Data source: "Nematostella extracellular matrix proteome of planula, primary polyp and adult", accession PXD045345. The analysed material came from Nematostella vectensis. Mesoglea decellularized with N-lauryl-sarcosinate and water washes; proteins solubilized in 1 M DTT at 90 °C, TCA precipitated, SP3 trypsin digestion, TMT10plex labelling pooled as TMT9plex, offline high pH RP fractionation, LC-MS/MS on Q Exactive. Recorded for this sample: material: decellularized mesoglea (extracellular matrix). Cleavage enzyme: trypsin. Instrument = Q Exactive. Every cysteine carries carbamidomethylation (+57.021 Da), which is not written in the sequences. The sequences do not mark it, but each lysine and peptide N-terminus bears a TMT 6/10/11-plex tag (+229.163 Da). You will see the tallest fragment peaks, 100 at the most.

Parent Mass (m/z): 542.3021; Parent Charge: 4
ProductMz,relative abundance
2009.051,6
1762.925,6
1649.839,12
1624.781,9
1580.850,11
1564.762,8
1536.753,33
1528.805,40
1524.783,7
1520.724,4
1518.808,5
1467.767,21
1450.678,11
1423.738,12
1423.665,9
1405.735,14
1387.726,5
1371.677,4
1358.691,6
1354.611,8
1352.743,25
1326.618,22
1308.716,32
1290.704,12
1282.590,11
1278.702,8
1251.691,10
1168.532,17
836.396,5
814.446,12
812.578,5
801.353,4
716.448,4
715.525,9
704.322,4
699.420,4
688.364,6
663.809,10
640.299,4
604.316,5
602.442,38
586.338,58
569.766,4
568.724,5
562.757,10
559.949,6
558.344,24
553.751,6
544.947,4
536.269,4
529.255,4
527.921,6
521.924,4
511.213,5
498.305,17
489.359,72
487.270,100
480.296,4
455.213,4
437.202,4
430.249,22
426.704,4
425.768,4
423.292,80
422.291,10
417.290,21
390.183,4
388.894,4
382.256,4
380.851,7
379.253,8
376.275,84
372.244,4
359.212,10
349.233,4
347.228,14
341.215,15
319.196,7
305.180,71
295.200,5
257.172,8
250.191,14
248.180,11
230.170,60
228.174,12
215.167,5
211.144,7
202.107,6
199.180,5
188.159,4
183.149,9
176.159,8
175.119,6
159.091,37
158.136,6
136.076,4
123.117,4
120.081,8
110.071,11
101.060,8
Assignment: no reliable match